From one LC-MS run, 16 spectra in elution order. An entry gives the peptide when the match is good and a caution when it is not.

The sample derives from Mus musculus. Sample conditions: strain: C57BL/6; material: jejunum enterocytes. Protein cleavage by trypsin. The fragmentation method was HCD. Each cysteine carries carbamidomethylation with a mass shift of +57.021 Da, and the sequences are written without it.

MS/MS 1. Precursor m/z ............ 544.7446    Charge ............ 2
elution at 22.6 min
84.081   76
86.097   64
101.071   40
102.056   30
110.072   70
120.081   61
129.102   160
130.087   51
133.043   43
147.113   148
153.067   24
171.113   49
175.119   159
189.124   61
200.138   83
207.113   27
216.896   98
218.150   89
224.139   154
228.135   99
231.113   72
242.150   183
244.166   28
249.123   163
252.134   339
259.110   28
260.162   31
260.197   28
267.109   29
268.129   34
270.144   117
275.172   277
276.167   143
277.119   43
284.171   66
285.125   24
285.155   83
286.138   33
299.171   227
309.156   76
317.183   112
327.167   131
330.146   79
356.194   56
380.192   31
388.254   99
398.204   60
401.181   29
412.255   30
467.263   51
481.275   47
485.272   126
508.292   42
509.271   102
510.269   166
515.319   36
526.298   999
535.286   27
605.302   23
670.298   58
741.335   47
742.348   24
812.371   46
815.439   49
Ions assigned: 147.113 (y(1) +K), 284.171 (y(2) +H), 510.269 (y(4) +PE), 670.298 (y(5) +C), 741.335 (y(6) +A), 812.371 (y(7) +A), 277.119 (b(2) +EF), 129.102 (y(1)-H2O), 130.087 (y(1)-NH3), 259.110 (b(2)-H2O), 330.146 (b(3)-H2O), 401.181 (b(4)-H2O), 102.056 (a(1)), 249.123 (a(2)), 84.081 (immonium K-NH3), 110.072 (immonium H), 120.081 (immonium F), 133.043 (immonium C(cam))
Leading candidate: EFAACPEHK 99%

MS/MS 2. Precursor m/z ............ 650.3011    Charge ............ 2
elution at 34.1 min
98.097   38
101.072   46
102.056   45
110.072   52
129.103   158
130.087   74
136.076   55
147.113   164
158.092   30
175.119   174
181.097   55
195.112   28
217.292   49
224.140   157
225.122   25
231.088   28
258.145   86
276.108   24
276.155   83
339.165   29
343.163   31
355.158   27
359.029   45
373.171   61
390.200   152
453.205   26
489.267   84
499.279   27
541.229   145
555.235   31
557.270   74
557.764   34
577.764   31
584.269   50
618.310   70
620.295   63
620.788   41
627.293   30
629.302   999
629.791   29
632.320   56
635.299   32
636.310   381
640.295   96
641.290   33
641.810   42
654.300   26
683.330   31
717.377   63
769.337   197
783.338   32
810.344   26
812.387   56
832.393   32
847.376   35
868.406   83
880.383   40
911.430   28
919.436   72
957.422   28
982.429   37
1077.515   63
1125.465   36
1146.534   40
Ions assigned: 175.119 (y(1) +R), 453.205 (y(3) +YD), 810.344 (y(6) +VEE), 957.422 (y(7) +F), 557.270 (y(8)^2 +R), 343.163 (b(3) +ADR), 847.376 (b(7)), 1125.465 (b(9) +YD), 158.092 (y(1)-NH3), 641.290 (prec-H2O^2), 136.076 (immonium Y)
Leading candidate: ADRFVEEYDR 90%

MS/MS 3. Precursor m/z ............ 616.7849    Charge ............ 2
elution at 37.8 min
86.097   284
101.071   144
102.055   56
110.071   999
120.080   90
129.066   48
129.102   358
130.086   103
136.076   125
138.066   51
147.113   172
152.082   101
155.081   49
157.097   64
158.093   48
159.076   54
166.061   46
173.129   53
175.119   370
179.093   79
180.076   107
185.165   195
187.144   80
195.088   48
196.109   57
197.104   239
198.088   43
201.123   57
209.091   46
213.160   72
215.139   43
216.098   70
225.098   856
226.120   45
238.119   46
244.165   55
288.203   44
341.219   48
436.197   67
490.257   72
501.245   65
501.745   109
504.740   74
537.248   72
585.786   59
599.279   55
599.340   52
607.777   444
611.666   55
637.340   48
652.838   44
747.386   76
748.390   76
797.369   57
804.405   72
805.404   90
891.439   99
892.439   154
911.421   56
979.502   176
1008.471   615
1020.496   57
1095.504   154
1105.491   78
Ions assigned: 175.119 (y(1) +R), 288.203 (y(2) +L), 637.340 (y(4) +WY), 797.369 (y(5) +C), 911.421 (y(6) +N), 1008.471 (y(7) +P), 504.740 (y(7)^2), 1095.504 (y(8) +S), 225.098 (b(2) +HS), 436.197 (b(4) +PN), 158.093 (y(1)-NH3), 197.104 (a(2)), 607.777 (prec-H2O^2), 86.097 (immonium L/I), 110.071 (immonium H), 136.076 (immonium Y)
Leading candidate: HSPNCWYLR 99%
Likely also present: LVQSGPLTTCR/2 at m/z 616.33, with 213.160 (b(2)), 341.219 (b(3)), 537.248 (y(4)), 747.386 (y(6)), 804.405 (y(7)), 891.439 (y(8))

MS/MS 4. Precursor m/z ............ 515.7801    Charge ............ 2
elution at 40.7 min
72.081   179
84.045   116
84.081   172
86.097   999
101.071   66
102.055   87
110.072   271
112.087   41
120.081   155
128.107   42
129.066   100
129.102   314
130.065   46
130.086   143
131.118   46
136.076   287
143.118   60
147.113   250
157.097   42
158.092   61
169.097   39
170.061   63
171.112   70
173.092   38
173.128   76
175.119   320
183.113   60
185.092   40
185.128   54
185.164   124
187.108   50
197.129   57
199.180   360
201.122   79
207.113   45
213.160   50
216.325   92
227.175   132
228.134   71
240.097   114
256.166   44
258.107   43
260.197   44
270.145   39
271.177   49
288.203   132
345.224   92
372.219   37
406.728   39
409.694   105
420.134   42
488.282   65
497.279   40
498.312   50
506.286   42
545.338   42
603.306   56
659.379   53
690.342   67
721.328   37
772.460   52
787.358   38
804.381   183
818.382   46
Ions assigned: 175.119 (y(1) +R), 288.203 (y(2) +L), 488.282 (y(4) +AE), 603.306 (y(5) +D), 690.342 (y(6) +S), 804.381 (y(7) +N), 227.175 (b(2) +LL), 158.092 (y(1)-NH3), 271.177 (y(2)-NH3), 787.358 (y(7)-NH3), 199.180 (a(2)), 84.045 (immonium E-H2O), 86.097 (immonium L/I), 102.055 (immonium E), 112.087 (immonium R-NH3)
Leading candidate: LLNSDAELR 99%

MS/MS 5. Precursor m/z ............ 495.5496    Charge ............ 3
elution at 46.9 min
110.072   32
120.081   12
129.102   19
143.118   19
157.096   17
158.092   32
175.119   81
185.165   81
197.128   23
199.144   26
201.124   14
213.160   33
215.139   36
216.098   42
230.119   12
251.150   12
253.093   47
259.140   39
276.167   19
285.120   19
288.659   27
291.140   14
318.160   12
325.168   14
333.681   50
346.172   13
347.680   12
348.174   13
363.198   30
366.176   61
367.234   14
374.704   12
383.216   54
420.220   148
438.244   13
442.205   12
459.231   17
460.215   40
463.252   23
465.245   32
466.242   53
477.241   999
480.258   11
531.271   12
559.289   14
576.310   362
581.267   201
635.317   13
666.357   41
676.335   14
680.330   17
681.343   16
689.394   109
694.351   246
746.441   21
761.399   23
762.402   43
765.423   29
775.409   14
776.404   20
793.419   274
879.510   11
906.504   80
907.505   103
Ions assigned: 175.119 (y(1) +R), 276.167 (y(2) +T), 420.220 (y(4) +SG), 576.310 (y(5) +R), 288.659 (y(5)^2), 374.704 (y(7)^2 +TA), 442.205 (y(11)^3), 158.092 (y(1)-NH3), 259.140 (y(2)-NH3), 559.289 (y(5)-NH3)
Leading candidate: CWETCTARSGTR 90%
Likely also present: SQIHDIVLVGGSTR/3 at m/z 494.61, with 216.098 (b(2)), 363.198 (y(3)), 466.242 (b(4)), 477.241 (y(5)), 581.267 (b(5)), 689.394 (y(7)), 694.351 (b(6)), 793.419 (b(7)), 906.504 (b(8))

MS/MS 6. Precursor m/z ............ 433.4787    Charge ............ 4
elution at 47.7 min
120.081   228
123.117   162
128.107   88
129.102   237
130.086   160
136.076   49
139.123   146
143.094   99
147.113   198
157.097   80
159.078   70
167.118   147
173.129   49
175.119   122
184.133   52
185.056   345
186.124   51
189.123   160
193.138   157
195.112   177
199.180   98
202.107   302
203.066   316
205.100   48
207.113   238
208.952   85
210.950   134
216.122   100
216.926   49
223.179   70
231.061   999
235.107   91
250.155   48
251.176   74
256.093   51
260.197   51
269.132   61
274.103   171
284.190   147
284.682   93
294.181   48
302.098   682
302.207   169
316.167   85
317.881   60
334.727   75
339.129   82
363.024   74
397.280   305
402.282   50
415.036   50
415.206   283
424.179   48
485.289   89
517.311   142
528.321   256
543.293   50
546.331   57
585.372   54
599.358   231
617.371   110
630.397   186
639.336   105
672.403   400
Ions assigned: 147.113 (y(1) +K), 294.181 (y(2) +F), 543.293 (y(9)^2), 129.102 (y(1)-H2O), 130.086 (y(1)-NH3), 173.129 (a(2)), 120.081 (immonium F)
Leading candidate: VTMGKEPPHLM(ox)SIFK 55%; none of these 45%

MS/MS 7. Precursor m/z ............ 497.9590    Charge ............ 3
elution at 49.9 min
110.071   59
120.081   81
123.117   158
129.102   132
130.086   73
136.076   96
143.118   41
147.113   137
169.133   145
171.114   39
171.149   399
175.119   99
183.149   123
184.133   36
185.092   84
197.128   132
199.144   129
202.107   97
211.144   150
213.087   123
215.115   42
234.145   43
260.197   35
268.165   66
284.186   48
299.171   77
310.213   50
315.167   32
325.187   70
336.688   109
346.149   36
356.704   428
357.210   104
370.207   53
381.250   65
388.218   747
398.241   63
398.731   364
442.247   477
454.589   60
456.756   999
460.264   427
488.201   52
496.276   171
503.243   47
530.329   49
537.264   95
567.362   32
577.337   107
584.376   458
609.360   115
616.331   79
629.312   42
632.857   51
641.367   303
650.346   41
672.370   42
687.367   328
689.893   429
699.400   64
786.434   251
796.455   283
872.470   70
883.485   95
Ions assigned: 175.119 (y(1) +R), 530.329 (y(4) +ELL), 577.337 (y(10)^2), 641.367 (y(11)^2 +Q), 689.893 (y(12)^2 +P), 460.264 (y(12)^3), 211.144 (b(2) +IP), 632.857 (y(11)-NH3^2), 183.149 (a(2))
Leading candidate: IPQERPAAVELLR 90%
Likely also present: LPVALDPGSK/2 at m/z 498.79, with 147.113 (y(1)), 234.145 (y(2)), 310.213 (b(3)), 381.250 (b(4)), 388.218 (y(4)), 503.243 (y(5)), 609.360 (b(6)), 616.331 (y(6)), 687.367 (y(7)), 786.434 (y(8)), 883.485 (y(9))

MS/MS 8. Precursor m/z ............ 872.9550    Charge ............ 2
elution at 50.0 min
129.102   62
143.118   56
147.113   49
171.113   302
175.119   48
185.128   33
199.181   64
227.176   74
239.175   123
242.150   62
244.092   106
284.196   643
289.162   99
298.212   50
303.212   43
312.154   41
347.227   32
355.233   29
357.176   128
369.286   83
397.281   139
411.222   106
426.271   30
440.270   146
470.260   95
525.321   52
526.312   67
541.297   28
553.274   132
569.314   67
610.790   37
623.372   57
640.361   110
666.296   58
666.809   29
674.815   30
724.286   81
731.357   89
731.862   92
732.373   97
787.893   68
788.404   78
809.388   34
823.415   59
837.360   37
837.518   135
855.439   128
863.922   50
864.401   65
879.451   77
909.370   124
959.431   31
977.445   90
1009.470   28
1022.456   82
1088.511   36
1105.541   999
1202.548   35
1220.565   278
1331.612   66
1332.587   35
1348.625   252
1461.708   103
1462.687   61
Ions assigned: 147.113 (y(1) +K), 303.212 (y(2) +R), 440.270 (y(3) +H), 569.314 (y(4) +E), 732.373 (y(5) +Y), 879.451 (y(6) +F), 1105.541 (y(8) +PE), 553.274 (y(8)^2), 1220.565 (y(9) +D), 610.790 (y(9)^2), 1348.625 (y(10) +Q), 674.815 (y(10)^2), 1461.708 (y(11) +L), 731.357 (y(11)^2), 787.893 (y(12)^2 +L), 823.415 (y(13)^2 +A), 171.113 (b(2) +VA), 284.196 (b(3) +L), 397.281 (b(4) +L), 640.361 (b(6) +QD), 129.102 (y(1)-H2O), 1088.511 (y(8)-NH3), 1202.548 (y(9)-H2O), 1331.612 (y(10)-NH3), 666.296 (y(10)-NH3^2), 143.118 (a(2)), 369.286 (a(4)), 185.128 (int(AL)), 199.181 (int(LL-CO)), 227.176 (int(LL)), 242.150 (int(LQ)), 244.092 (int(QD)), 298.212 (int(ALL)), 355.233 (int(LLQ)), 357.176 (int(LQD)), 426.271 (int(ALLQ)), 470.260 (int(LLQD)), 731.862 (y(11)^2 isotope)
Leading candidate: VALLQDPEFYEHRK 99%

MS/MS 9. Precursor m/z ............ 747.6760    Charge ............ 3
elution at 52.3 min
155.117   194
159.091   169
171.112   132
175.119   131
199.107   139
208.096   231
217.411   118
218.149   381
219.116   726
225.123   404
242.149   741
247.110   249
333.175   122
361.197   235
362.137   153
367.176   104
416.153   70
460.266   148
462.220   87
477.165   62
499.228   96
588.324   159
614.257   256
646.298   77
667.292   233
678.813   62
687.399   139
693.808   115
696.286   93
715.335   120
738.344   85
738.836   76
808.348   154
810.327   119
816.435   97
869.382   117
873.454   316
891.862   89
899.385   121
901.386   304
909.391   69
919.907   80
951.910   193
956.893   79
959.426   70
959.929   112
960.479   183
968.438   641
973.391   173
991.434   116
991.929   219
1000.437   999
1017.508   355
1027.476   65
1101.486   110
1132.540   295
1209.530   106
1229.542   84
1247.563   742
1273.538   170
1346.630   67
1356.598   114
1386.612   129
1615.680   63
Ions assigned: 218.149 (y(2) +AK), 333.175 (y(3) +D), 462.220 (y(4) +E), 696.286 (y(6) +SM(ox)), 810.327 (y(7) +N), 973.391 (y(8) +Y), 1101.486 (y(9) +K), 1273.538 (y(11) +GD), 1386.612 (y(12) +L), 693.808 (y(12)^2), 1615.680 (y(14) +ND), 808.348 (y(14)^2), 901.386 (y(15)^2 +W), 951.910 (y(16)^2 +T), 1000.437 (y(17)^2 +P), 667.292 (y(17)^3), 242.149 (b(2) +LQ), 909.391 (y(8)-CH4SO), 1209.530 (y(11)-CH4SO), 869.382 (y(15)-CH4SO^2), 919.907 (y(16)-CH4SO^2), 968.438 (y(17)-CH4SO^2), 991.434 (y(17)-H2O^2), 991.929 (y(17)-NH3^2), 225.123 (b(2)-NH3), 416.153 (int(WND)), 499.228 (int(PTWN)), 614.257 (int(PTWND)), 159.091 (immonium W)
Leading candidate: LQPTWNDLGDKYNSM(ox)EDAK 99%
Likely also present: M(ox)VDDGSGEVQVWR/2 at m/z 747.34, with 175.119 (y(1)), 247.110 (b(2)), 361.197 (y(2)), 362.137 (b(3)), 460.266 (y(3)), 477.165 (b(4)), 588.324 (y(4)), 816.435 (y(6)), 873.454 (y(7)), 1017.508 (y(9)), 1132.540 (y(10)), 1247.563 (y(11)), 1346.630 (y(12))

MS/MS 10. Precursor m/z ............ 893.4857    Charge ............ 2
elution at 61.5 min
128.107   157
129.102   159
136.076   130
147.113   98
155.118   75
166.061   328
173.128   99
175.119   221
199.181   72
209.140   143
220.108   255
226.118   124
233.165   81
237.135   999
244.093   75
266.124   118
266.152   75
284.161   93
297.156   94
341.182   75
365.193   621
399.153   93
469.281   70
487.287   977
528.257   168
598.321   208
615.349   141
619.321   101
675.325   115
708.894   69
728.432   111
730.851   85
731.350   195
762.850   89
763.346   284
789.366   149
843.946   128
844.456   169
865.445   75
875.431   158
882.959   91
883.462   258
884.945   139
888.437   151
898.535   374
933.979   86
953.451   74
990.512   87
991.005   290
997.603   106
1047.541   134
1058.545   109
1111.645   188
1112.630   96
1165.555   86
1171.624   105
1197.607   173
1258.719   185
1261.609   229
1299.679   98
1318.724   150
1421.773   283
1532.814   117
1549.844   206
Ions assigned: 147.113 (y(1) +K), 487.287 (y(5)), 615.349 (y(6) +Q), 728.432 (y(7) +I), 898.535 (y(9) +GL), 997.603 (y(10) +V), 1111.645 (y(11) +N), 1258.719 (y(12) +F), 1421.773 (y(13) +Y), 1549.844 (y(14) +Q), 843.946 (y(15)^2 +H), 237.135 (b(2) +VH), 365.193 (b(3) +Q), 528.257 (b(4) +Y), 675.325 (b(5) +F), 789.366 (b(6) +N), 888.437 (b(7) +V), 1058.545 (b(9) +GL), 1171.624 (b(10) +I), 1299.679 (b(11) +Q), 129.102 (y(1)-H2O), 469.281 (y(5)-H2O), 598.321 (y(6)-NH3), 1532.814 (y(14)-NH3), 209.140 (a(2)), 226.118 (int(QP)), 266.124 (int(HQ)), 341.182 (int(PGSV)), 136.076 (immonium Y)
Leading candidate: VHQYFNVGLIQPGSVK 99%

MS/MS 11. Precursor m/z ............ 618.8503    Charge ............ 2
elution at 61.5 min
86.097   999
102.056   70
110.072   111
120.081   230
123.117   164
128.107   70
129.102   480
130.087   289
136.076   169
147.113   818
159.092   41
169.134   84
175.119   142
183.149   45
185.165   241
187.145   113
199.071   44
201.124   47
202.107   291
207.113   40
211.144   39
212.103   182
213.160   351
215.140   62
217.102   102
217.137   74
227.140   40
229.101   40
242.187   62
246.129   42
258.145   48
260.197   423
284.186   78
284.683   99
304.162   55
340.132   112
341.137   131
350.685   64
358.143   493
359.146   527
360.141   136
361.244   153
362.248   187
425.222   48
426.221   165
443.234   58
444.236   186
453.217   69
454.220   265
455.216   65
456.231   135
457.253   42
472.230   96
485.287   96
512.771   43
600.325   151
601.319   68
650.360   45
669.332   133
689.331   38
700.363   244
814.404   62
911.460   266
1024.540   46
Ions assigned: 175.119 (y(1) +R), 304.162 (y(2) +E), 700.363 (y(6)), 350.685 (y(6)^2), 814.404 (y(7) +N), 911.460 (y(8) +P), 456.231 (y(8)^2), 1024.540 (y(9) +L), 512.771 (y(9)^2), 213.160 (b(2) +LV), 185.165 (a(2)), 86.097 (immonium L/I), 102.056 (immonium E)
Leading candidate: LVLPNPGLEER 99%

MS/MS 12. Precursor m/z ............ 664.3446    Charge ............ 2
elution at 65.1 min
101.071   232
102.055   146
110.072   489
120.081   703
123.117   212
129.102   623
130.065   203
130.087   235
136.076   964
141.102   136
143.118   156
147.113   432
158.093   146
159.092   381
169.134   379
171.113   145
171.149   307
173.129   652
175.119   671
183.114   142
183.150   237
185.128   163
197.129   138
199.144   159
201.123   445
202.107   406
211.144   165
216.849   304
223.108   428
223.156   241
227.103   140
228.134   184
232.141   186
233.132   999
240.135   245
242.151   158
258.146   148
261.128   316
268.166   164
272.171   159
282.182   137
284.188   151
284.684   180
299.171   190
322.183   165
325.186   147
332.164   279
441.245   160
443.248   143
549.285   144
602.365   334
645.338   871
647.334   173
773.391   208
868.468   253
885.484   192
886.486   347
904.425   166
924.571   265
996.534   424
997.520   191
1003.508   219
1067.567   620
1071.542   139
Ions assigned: 175.119 (y(1) +R), 232.141 (y(2) +G), 868.468 (y(7)), 996.534 (y(9) +GA), 1067.567 (y(10) +A), 261.128 (b(2) +M(ox)I), 332.164 (b(3) +A), 158.093 (y(1)-NH3), 197.129 (b(2)-CH4SO), 268.166 (b(3)-CH4SO), 325.186 (b(4)-CH4SO), 233.132 (a(2)), 242.151 (int(IAG)), 120.081 (immonium F), 136.076 (immonium Y)
Leading candidate: M(ox)IAGANFYIVGR 90%

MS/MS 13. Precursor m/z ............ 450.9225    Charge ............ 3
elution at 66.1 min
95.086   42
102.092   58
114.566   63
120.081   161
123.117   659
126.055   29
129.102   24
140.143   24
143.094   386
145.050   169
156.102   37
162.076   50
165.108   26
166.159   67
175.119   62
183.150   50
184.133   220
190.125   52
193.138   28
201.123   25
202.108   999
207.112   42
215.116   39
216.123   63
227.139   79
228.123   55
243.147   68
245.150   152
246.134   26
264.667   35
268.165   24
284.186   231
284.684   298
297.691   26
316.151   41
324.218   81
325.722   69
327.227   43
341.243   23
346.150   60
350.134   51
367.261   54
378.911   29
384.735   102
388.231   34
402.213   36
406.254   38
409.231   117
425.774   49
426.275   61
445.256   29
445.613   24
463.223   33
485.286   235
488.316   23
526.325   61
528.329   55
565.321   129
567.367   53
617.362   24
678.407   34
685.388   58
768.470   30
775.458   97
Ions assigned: 175.119 (y(1) +R), 409.231 (y(3) +PH), 565.321 (y(5) +GV), 678.407 (y(6) +I), 775.458 (y(7) +P), 388.231 (y(7)^2), 350.134 (b(3) +FSD), 463.223 (b(4) +L), 207.112 (a(2)), 120.081 (immonium F)
Leading candidate: FSDLIPIGVPHR 90%

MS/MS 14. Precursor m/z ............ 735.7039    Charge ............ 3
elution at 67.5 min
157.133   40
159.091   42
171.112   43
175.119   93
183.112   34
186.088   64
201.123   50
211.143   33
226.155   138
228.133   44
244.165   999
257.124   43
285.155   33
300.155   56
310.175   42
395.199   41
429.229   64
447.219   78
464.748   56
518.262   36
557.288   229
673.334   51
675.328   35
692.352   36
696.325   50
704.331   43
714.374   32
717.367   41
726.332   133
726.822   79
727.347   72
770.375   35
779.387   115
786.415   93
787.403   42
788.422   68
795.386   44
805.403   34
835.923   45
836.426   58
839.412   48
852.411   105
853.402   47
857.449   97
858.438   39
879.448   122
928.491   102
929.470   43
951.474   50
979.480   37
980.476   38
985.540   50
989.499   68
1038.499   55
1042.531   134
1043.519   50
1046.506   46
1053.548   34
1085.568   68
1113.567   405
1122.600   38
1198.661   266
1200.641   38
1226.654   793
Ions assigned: 175.119 (y(1) +R), 692.352 (y(11)^2), 779.387 (y(13)^2 +SS), 835.923 (y(14)^2 +I), 879.448 (y(15)^2 +S), 989.499 (y(17)^2 +GY), 1046.506 (y(18)^2 +N), 228.133 (b(2) +IN), 285.155 (b(3) +G), 727.347 (y(12)-NH3^2), 770.375 (y(13)-H2O^2), 980.476 (y(17)-H2O^2), 717.367 (b(7)-H2O), 836.426 (y(14)^2 isotope)
Leading candidate: INGYSISSCTHEEVINLIR 90%
Likely also present: GQTEGKIPELLSVGVVDSM(ox)TK/3 at m/z 735.39, with 186.088 (b(2)), 696.325 (y(6)), 714.374 (b(7)), 795.386 (y(7)), 852.411 (y(8)), 951.474 (y(9)), 1053.548 (b(10))

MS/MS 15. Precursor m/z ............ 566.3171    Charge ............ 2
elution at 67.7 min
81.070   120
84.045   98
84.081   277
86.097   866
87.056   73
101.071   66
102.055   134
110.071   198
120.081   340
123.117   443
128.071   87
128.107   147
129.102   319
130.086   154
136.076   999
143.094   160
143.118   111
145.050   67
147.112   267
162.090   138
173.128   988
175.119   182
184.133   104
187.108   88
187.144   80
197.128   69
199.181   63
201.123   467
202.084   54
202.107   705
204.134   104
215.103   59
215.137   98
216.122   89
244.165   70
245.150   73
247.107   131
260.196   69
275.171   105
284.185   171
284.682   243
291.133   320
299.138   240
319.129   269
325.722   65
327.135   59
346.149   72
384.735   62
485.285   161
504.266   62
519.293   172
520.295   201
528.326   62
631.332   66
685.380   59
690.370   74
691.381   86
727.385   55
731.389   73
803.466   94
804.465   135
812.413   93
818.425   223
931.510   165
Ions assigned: 147.112 (y(1) +K), 260.196 (y(2) +I), 504.266 (y(4) +DE), 731.389 (y(6) +NL), 818.425 (y(7) +S), 931.510 (y(8) +L), 201.123 (b(2) +SL), 129.102 (y(1)-H2O), 130.086 (y(1)-NH3), 173.128 (a(2)), 84.045 (immonium E-H2O), 84.081 (immonium K-NH3), 86.097 (immonium L/I), 87.056 (immonium N), 102.055 (immonium E)
Leading candidate: SLLSNLDEIK 99%

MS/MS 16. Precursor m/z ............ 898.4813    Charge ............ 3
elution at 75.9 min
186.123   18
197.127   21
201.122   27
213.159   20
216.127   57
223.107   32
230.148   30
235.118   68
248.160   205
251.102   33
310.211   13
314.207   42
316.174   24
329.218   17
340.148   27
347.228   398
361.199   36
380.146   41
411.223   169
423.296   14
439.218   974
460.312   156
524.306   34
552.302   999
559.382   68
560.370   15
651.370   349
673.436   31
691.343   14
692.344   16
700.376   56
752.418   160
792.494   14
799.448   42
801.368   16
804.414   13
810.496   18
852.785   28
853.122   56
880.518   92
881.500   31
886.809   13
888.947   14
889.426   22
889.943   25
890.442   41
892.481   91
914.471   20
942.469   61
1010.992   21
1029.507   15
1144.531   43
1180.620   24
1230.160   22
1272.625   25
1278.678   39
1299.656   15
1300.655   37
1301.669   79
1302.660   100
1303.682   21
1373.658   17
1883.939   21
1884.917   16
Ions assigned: 361.199 (y(2) +WR), 700.376 (y(5) +PLE), 799.448 (y(6) +V), 914.471 (y(7) +D), 1029.507 (y(8) +D), 1144.531 (y(9) +D), 1272.625 (y(10) +K), 1373.658 (y(11) +T), 1883.939 (y(16)), 942.469 (y(16)^2), 1010.992 (y(17)^2 +H), 1180.620 (y(20)^2 +LLL), 1230.160 (y(21)^2 +V), 1278.678 (y(22)^2 +P), 852.785 (y(22)^3), 235.118 (b(2) +HP), 673.436 (b(6)), 810.496 (b(7) +H), 316.174 (b(3)-H2O), 792.494 (b(7)-H2O), 892.481 (prec-H2O^3), 853.122 (y(22)^3 isotope)
Leading candidate: HPVLLLHPLGGWTKDDDVPLEWR 90%